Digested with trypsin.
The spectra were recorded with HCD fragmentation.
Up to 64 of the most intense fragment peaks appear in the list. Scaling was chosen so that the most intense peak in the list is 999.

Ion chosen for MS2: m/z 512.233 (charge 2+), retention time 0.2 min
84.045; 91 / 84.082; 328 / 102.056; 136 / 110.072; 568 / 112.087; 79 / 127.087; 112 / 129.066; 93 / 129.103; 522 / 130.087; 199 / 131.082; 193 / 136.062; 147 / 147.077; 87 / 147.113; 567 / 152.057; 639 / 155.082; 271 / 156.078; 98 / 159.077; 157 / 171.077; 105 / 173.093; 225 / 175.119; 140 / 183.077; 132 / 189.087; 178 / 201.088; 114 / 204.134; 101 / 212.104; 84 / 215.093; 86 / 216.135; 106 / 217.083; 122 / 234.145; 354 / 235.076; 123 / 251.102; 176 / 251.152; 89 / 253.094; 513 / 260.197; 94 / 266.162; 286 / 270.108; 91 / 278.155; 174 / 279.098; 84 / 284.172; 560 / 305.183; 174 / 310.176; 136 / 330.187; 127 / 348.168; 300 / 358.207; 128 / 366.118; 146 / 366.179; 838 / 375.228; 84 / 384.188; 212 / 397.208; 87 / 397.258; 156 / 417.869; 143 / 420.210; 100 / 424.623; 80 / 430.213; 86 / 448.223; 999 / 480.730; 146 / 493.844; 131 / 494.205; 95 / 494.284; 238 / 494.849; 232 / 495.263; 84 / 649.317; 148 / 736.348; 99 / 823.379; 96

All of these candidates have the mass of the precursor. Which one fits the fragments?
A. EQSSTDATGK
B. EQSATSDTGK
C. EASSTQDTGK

Best fit: C
b and y ions matched to peaks: 3 for A, 4 for B and 8 for C.

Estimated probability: 99%
Fragment annotation:
147.11 → y1
129.10 → y1-H2O
84.08 → imm. K-NH3
173.09 → a2
130.09 → y1-NH3
305.18 → y3
649.32 → y6
102.06 → a1
183.08 → b2-H2O
201.09 → b2
204.13 → y2
420.21 → y4
736.35 → y7
823.38 → y8
84.05 → imm. E-H2O
270.11 → b3-H2O